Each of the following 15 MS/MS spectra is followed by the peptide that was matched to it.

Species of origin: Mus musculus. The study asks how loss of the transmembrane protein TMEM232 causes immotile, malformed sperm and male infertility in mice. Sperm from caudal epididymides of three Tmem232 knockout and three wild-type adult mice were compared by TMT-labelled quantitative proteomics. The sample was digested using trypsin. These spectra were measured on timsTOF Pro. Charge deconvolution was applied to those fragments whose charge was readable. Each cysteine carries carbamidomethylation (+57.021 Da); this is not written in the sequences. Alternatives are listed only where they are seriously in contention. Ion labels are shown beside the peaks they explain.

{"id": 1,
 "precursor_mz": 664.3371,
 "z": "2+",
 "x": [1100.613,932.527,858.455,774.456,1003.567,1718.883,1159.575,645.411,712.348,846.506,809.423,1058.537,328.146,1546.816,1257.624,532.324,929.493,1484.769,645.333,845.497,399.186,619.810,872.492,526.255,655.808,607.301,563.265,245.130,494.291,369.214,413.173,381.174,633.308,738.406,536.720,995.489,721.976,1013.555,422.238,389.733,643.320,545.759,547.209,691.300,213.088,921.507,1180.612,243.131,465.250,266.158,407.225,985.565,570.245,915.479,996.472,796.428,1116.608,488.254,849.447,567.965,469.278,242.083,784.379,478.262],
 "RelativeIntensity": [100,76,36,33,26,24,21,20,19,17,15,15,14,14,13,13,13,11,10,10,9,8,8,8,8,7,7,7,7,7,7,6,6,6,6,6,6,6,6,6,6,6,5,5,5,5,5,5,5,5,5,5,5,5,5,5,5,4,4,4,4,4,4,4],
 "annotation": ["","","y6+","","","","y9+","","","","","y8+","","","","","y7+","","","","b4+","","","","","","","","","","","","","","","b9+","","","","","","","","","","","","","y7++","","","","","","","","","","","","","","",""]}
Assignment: APTEAPWELWK
P(correct): 0.99
Elemental formula: C64H90N14O17 | Calculated mass: 1326.6608 Da | Neutral mass: 1326.660 Da

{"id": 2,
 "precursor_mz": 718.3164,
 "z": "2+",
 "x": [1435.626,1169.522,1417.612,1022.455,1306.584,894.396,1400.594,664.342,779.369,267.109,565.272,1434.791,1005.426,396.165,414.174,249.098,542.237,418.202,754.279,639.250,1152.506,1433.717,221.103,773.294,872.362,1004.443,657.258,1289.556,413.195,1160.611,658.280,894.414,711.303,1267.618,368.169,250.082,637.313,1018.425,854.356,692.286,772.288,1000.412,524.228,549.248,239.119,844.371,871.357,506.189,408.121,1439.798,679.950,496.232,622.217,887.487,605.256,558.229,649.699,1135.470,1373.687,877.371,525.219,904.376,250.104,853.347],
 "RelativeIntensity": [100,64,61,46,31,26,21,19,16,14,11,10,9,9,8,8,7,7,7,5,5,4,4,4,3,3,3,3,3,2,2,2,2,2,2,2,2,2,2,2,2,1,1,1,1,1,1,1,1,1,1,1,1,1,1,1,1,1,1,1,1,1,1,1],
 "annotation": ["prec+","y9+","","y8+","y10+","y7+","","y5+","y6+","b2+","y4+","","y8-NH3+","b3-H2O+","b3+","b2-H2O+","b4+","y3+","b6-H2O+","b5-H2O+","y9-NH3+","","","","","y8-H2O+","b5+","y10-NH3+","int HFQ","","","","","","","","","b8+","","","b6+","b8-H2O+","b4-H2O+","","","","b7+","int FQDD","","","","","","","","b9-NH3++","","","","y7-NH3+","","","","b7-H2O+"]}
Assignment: EHFQDDVFNER
P(correct): 0.99
Elemental formula: C62H86N18O22 | Calculated mass: 1434.6164 Da | Neutral mass: 1434.618 Da

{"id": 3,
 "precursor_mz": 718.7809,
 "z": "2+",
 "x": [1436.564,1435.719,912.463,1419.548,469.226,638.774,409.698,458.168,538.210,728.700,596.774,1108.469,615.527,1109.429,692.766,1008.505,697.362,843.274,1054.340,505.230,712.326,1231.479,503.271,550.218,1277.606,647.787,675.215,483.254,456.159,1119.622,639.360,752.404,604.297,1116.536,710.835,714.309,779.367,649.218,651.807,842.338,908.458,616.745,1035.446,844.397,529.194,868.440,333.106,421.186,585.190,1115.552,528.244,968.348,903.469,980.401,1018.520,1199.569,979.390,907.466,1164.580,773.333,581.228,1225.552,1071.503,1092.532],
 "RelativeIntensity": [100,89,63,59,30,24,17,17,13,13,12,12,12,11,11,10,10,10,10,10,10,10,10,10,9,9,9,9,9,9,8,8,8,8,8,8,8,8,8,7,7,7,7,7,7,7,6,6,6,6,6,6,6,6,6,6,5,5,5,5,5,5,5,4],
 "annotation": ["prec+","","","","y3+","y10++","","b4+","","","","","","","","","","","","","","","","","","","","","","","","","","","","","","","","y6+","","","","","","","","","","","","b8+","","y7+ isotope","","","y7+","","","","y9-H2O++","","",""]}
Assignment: CPAEHEEDMYR
P(correct): 0.90
Elemental formula: C58H85N17O22S2 | Calculated mass: 1435.5496 Da | Neutral mass: 1435.547 Da

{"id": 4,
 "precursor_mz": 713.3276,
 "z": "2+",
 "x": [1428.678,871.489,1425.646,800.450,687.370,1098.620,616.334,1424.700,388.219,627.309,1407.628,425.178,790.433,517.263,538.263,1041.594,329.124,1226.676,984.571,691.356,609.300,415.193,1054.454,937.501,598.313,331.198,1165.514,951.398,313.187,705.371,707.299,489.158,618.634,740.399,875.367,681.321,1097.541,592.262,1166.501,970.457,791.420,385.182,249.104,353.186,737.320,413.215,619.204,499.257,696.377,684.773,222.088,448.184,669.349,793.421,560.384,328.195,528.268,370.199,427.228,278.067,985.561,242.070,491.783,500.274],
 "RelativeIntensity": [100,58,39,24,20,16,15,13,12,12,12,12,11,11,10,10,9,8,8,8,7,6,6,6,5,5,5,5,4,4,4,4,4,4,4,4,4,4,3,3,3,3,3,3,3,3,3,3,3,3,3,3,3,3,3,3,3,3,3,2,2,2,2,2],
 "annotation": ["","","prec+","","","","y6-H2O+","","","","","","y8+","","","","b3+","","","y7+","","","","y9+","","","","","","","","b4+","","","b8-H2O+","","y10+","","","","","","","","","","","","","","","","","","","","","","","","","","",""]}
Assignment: CPACFVGTITGDK
P(correct): 0.90
Elemental formula: C60H96N16O20S2 | Calculated mass: 1424.6428 Da | Neutral mass: 1424.641 Da

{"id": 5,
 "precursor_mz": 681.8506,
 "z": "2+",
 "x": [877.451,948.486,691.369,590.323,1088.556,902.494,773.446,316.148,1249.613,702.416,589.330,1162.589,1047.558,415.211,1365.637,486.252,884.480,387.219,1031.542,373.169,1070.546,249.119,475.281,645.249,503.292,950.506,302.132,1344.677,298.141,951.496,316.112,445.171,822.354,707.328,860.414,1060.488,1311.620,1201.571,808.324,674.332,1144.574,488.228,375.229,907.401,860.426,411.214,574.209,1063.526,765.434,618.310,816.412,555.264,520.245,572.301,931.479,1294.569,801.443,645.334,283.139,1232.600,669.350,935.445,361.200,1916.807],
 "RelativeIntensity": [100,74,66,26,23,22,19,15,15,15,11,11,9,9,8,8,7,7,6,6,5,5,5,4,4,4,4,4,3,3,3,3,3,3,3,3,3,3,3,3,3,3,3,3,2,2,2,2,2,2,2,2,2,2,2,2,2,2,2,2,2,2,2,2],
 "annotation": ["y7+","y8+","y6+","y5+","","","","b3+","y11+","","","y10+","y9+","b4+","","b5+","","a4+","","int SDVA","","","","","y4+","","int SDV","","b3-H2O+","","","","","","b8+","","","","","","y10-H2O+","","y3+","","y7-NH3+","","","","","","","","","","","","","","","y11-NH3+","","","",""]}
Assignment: ISDVAWTSQLSR
P(correct): 0.99
Elemental formula: C59H95N17O20 | Calculated mass: 1361.6939 Da | Neutral mass: 1361.687 Da

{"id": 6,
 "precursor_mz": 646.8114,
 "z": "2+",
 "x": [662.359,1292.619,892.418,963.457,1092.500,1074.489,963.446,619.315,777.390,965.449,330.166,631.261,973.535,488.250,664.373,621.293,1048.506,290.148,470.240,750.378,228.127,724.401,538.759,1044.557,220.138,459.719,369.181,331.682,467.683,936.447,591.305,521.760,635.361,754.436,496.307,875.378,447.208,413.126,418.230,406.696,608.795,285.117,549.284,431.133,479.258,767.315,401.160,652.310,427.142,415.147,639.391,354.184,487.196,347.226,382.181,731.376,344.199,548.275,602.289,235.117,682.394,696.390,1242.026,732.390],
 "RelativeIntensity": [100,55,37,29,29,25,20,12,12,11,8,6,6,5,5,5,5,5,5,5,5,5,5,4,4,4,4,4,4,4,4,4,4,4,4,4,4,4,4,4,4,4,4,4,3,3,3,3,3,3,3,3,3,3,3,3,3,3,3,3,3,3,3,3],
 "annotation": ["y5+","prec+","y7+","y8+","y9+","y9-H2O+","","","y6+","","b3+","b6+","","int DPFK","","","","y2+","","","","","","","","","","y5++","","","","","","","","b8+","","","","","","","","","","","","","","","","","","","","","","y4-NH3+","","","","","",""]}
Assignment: SIEADDPFKDR
P(correct): 0.99
Elemental formula: C55H85N15O21 | Calculated mass: 1291.6044 Da | Neutral mass: 1291.608 Da

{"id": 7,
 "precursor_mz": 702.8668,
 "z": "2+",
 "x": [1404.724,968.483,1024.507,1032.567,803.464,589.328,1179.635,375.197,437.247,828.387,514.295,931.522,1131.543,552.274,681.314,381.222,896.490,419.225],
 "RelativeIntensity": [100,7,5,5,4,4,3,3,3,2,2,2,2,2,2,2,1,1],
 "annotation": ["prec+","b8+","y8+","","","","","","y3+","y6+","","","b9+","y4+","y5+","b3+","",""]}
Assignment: [Gln->pyro-Glu]-QLRPVFEDYVR
P(correct): 0.99
Elemental formula: C65H97N17O18 | Calculated mass: 1403.7197 Da | Neutral mass: 1403.719 Da

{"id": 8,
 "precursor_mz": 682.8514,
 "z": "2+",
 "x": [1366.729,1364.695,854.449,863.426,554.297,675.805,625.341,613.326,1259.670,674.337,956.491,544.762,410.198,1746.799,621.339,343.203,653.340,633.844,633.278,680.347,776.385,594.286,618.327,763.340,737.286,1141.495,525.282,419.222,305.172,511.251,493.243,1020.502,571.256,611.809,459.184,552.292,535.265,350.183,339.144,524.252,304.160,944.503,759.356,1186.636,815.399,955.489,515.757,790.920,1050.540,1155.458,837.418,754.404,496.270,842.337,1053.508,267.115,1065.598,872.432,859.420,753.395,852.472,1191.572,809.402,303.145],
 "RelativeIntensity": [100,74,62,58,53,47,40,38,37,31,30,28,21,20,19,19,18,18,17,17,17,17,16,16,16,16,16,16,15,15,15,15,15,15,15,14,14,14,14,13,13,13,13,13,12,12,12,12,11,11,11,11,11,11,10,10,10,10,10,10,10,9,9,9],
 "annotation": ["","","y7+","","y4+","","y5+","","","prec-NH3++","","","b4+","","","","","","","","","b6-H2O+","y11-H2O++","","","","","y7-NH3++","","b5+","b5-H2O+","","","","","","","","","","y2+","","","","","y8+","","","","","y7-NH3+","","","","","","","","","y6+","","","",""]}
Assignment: [Gln->pyro-Glu]-QGLQTTQAHLER
P(correct): 0.99
Elemental formula: C57H93N19O20 | Calculated mass: 1363.6844 Da | Neutral mass: 1363.688 Da

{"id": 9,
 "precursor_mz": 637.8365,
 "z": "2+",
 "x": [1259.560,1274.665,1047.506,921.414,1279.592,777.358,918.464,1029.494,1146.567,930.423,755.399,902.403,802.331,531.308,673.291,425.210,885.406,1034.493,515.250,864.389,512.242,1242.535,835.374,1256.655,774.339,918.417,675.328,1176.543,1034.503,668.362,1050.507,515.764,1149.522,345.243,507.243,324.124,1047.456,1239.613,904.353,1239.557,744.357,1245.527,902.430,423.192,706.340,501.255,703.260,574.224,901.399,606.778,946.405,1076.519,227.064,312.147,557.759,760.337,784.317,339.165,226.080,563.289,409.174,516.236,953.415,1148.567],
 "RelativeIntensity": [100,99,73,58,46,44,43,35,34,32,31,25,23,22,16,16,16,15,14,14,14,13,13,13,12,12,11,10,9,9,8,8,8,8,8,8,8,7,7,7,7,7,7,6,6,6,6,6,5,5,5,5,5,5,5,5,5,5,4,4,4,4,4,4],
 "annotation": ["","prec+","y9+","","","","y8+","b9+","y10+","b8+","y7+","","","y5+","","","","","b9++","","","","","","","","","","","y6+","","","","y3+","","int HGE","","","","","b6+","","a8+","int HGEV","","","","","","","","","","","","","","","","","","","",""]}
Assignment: KVEYSHGEVVK
P(correct): 0.99
Elemental formula: C57H91N15O18 | Calculated mass: 1273.6667 Da | Neutral mass: 1273.658 Da

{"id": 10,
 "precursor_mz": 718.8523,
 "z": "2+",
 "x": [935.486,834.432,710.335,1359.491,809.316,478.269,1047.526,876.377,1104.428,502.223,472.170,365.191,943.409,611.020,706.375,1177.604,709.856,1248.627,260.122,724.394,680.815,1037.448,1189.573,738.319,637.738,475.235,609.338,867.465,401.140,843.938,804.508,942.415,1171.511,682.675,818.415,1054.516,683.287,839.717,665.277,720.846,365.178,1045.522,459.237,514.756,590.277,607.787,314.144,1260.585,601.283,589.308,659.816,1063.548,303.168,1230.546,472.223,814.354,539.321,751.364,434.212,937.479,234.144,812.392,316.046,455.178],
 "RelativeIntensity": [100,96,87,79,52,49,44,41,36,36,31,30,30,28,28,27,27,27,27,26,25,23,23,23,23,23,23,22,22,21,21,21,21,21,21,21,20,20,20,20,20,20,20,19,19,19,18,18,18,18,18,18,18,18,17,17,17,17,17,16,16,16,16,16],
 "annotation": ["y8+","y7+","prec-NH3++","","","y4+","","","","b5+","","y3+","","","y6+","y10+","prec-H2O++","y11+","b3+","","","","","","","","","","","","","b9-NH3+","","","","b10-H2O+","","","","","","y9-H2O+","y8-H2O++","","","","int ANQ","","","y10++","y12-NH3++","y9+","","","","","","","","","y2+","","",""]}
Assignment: TSANQTQDIIMSK
P(correct): 0.99
Elemental formula: C58H101N17O23S | Calculated mass: 1435.6977 Da | Neutral mass: 1435.690 Da

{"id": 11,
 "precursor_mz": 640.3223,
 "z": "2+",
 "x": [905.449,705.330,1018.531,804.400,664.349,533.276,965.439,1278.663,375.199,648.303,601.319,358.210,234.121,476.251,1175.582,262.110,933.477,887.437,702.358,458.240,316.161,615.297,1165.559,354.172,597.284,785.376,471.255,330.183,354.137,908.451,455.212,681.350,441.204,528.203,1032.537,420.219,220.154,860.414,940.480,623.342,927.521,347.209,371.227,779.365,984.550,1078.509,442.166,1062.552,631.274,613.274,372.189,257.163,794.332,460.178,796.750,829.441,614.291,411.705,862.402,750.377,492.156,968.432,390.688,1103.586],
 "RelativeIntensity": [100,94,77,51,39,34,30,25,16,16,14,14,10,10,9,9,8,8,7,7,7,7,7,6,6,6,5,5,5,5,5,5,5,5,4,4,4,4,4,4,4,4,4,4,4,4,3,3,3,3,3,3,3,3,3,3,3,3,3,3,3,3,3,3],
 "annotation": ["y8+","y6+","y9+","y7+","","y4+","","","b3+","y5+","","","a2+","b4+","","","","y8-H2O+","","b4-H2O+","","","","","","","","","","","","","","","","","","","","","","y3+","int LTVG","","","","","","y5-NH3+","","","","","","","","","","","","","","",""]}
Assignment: NFLTVGDWTAR
P(correct): 0.99
Elemental formula: C58H86N16O17 | Calculated mass: 1278.6357 Da | Neutral mass: 1278.630 Da

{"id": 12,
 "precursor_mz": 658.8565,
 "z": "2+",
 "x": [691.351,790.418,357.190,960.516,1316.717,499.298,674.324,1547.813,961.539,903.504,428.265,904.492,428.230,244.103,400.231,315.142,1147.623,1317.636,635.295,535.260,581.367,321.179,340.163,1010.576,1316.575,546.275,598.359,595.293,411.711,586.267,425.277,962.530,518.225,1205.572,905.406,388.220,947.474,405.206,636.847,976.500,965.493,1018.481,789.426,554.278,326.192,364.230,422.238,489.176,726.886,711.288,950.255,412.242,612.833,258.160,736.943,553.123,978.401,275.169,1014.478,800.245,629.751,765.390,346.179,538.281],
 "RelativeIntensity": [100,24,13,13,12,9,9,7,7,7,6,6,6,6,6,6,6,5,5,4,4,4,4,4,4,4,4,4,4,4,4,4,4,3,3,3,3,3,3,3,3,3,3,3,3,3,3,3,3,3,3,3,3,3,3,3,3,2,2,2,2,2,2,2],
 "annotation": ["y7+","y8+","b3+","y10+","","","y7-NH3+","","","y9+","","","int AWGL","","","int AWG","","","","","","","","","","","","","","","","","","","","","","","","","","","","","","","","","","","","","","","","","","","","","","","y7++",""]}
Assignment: VAWGLVPGASGFR
P(correct): 0.90
Elemental formula: C62H93N17O15 | Calculated mass: 1315.7037 Da | Neutral mass: 1315.698 Da

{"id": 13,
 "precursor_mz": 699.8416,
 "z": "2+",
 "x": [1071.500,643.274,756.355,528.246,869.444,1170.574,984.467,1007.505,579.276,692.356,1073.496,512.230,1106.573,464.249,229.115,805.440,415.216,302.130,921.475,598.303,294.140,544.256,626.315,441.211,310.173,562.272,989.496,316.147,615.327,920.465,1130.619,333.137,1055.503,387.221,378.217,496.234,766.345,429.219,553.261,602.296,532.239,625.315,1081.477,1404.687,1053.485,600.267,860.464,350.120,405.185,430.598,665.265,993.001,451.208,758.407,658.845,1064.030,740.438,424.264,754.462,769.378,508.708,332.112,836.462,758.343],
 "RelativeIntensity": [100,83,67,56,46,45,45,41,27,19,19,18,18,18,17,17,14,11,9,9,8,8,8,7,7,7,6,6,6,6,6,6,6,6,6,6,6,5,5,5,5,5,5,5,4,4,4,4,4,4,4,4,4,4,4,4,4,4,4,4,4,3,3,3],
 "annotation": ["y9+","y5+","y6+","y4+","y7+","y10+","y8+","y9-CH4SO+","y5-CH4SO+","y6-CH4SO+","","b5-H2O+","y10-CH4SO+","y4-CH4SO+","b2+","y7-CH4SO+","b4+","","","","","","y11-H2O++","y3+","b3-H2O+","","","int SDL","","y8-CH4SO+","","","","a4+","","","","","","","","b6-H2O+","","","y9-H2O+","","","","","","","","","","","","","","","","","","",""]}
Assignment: EVVSDLIDSFM[Oxidation]K
P(correct): 0.99
Elemental formula: C61H99N13O22S | Calculated mass: 1397.6748 Da | Neutral mass: 1397.669 Da

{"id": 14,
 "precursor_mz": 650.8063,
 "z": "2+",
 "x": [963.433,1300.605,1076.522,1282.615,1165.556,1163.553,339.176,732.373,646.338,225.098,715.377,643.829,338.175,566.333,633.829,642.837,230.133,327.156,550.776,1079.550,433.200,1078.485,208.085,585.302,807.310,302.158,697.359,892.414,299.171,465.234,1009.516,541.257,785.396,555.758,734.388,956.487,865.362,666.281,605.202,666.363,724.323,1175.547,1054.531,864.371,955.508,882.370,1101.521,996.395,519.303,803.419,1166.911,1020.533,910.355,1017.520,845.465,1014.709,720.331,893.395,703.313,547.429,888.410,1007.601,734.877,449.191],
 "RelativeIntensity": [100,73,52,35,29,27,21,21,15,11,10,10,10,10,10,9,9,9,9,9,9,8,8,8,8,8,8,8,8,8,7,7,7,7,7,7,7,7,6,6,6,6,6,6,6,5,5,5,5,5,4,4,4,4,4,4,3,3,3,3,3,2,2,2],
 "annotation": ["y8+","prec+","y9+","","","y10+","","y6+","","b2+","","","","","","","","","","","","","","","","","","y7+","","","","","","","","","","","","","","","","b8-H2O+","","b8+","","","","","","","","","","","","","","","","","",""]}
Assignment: HSIACSPEMLR
P(correct): 0.99
Elemental formula: C53H89N17O17S2 | Calculated mass: 1299.6064 Da | Neutral mass: 1299.598 Da

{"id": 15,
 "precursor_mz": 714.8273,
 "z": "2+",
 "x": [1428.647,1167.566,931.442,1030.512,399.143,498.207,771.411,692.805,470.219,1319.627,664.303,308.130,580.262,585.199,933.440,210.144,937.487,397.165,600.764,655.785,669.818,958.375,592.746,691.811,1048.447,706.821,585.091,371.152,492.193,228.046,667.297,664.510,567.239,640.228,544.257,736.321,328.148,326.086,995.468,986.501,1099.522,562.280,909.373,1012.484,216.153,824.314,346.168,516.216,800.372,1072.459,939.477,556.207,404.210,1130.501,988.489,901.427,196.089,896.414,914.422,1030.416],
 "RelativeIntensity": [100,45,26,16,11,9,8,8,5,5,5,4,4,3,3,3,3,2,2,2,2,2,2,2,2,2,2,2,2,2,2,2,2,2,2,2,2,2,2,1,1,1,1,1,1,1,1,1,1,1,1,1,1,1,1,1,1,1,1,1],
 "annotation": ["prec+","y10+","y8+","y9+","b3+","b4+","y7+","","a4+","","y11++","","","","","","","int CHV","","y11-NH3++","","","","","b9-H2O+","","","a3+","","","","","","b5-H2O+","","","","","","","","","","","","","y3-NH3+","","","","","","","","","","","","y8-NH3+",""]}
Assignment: TCHVCGHTLSTR
P(correct): 0.90
Elemental formula: C56H93N21O19S2 | Calculated mass: 1427.6398 Da | Neutral mass: 1427.640 Da